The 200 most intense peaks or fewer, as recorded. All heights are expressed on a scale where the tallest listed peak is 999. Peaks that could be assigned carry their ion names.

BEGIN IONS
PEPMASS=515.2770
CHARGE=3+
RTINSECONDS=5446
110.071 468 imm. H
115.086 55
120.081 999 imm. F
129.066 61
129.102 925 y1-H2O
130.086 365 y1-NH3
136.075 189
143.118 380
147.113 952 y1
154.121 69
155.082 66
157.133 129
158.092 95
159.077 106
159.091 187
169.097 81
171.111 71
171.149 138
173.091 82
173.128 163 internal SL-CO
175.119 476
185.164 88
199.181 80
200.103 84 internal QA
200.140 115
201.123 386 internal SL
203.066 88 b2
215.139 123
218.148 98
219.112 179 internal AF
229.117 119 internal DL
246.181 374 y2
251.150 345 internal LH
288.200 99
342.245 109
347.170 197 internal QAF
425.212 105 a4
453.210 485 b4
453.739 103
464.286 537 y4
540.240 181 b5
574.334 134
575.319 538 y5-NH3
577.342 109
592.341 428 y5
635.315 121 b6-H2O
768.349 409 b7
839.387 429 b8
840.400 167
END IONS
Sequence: SDLHSLDALQAFVK - almost certain, 99%
Modified residues: none; Elemental formula: C69H110N18O22; Precursor mass error: +3.2 ppm; Source protein: Uncharacterized protein (PANT1444_LOCUS15605, A0A7S0F0A6); Taxon: Phaeocystis antarctica; Measured neutral mass: 1542.809 Da; Order taken from the database: S1-D2, L3-H4, L6-D7, A11-F12

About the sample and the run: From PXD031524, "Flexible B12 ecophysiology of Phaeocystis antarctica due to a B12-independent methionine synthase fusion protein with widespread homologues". Sample species: Phaeocystis antarctica. Protease: trypsin. Run on Q Exactive.